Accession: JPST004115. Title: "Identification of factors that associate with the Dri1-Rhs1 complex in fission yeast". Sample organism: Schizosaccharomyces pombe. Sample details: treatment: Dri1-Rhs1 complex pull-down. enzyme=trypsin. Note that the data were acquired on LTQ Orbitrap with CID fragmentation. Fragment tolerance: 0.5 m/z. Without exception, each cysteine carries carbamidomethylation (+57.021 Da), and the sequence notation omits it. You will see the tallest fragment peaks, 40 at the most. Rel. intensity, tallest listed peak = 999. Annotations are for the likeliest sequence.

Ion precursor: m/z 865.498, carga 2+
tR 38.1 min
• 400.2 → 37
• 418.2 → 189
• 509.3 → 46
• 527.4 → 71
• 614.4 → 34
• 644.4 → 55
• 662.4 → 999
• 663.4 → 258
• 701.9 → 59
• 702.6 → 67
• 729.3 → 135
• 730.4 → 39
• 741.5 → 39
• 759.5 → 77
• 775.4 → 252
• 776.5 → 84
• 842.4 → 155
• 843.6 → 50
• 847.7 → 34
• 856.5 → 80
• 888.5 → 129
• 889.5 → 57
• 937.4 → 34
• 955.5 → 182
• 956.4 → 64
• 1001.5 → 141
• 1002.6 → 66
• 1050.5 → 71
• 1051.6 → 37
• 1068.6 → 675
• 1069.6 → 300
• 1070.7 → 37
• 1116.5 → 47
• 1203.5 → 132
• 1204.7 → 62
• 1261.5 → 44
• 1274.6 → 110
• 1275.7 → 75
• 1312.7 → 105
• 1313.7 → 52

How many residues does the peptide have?
It has 16 residues.

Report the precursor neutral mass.
1728.981 Da, obtained as 2 × (m/z − 1.00728).

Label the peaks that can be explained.
y_4-H2O	400.2
y_4	418.2
b_5-H2O	509.3
b_5	527.4
b_6	614.4
y_6-H2O	644.4
y_6	662.4
y_6 13C	663.4
y_13^2	701.9
b_7	729.3
b_7 13C	730.4
y_14^2	759.5
y_7	775.4
y_7 13C	776.5
b_8	842.4
b_8 13C	843.6
parent-H2O^2	856.5
y_8	888.5
y_8 13C	889.5
b_9-H2O	937.4
b_9	955.5
b_9 13C	956.4
y_9	1001.5
y_9 13C	1002.6
b_10-H2O	1050.5
b_10	1068.6
b_10 13C	1069.6
y_10	1116.5
y_11	1203.5
y_11 13C	1204.7
y_12	1274.6
y_12 13C	1275.7
b_12	1312.7
b_12 13C	1313.7

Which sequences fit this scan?
VLDKASDILIPFPSSK (near certain)